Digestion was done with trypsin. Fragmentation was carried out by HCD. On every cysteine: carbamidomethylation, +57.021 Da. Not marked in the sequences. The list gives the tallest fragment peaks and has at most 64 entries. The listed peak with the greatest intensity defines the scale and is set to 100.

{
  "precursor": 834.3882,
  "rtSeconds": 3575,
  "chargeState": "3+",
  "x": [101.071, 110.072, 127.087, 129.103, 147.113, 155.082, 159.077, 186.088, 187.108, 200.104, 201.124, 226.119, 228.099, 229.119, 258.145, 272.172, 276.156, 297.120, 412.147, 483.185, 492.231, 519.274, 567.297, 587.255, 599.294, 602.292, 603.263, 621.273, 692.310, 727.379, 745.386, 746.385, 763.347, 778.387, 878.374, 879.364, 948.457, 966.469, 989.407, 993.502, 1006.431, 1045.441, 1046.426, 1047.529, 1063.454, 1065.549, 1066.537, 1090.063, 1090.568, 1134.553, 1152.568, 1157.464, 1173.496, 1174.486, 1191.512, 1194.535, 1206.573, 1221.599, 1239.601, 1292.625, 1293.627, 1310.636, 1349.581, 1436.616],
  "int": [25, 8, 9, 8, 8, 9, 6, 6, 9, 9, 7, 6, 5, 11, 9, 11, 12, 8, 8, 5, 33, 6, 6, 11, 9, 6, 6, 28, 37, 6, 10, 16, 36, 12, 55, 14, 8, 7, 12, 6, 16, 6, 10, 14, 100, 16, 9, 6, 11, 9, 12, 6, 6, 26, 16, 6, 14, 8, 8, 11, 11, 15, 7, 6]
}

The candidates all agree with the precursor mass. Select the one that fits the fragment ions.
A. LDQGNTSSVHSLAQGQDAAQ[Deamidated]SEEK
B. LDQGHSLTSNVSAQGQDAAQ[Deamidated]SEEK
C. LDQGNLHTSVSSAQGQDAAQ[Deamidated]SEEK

Which one? C, LDQGNLHTSVSSAQGQDAAQ[Deamidated]SEEK.

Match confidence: 99%
Annotated peaks:
- 101.071: imm. Q
- 110.072: imm. H
- 129.103: y_1-H2O
- 147.113: y_1
- 159.077: int. SA
- 186.088: int. QG
- 187.108: int. SV
- 200.104: int. AQ
- 201.124: a_2
- 229.119: b_2
- 258.145: y_2-H2O
- 276.156: y_2
- 492.231: y_4
- 587.255: y_11-H2O(2+)
- 603.263: y_5-H2O
- 621.273: y_5
- 692.310: y_6
- 763.347: y_7
- 778.387: b_7
- 878.374: y_8
- 948.457: b_9-H2O
- 966.469: b_9
- 989.407: y_9-NH3
- 1006.431: y_9
- 1045.441: y_10-H2O
- 1046.426: y_10-NH3
- 1047.529: b_10-H2O
- 1063.454: y_10
- 1134.553: b_11-H2O
- 1152.568: b_11
- 1173.496: y_11-H2O
- 1174.486: y_11-NH3
- 1191.512: y_11
- 1194.535: y_23(2+)
- 1239.601: b_12
- 1292.625: b_13-H2O
- 1293.627: b_13-H2O+i
- 1310.636: b_13
- 1349.581: y_13
- 1436.616: y_14